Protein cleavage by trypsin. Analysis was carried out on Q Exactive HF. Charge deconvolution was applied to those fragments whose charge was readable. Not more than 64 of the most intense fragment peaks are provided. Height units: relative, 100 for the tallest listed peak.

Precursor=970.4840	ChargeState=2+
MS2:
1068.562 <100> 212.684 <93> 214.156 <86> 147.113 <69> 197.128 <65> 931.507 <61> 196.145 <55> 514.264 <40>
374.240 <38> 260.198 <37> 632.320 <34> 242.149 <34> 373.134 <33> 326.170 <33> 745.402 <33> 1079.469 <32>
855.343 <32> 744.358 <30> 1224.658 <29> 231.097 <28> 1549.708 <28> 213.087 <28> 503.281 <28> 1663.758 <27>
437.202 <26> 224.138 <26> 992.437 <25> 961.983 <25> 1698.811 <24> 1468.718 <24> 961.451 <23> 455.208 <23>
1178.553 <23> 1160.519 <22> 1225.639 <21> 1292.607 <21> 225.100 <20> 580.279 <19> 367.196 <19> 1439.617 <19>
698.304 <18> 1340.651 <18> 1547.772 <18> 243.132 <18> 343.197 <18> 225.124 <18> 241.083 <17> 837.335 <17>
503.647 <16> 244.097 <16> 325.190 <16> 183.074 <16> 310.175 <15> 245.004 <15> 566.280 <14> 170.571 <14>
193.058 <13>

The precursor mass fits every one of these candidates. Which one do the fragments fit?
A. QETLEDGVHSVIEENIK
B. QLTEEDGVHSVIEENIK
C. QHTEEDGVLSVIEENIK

The answer is QLTEEDGVHSVIEENIK, option B. The b and y ion matches total 10 for A, 13 for B and 7 for C.

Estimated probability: 99%
Peaks accounted for:
147.113  y1
260.198  y2
374.240  y3
503.281  y4
632.320  y5
745.402  y6
931.507  y8
1068.562  y9
1224.658  y11
1468.718  y13
1698.811  y15
242.149  b2
343.197  b3
224.138  b2-H2O
225.124  b2-NH3
325.190  b3-H2O
326.170  b3-NH3
455.208  b4-NH3
698.304  b6-H2O
992.437  b9-NH3
1079.469  b10-NH3
1549.708  b14-NH3
1663.758  b15-NH3
214.156  a2
961.983  precursor-NH3++
213.087  int(TE-H2O)
225.100  int(HS)
231.097  int(TE)
243.132  int(IE)
373.134  int(EEN)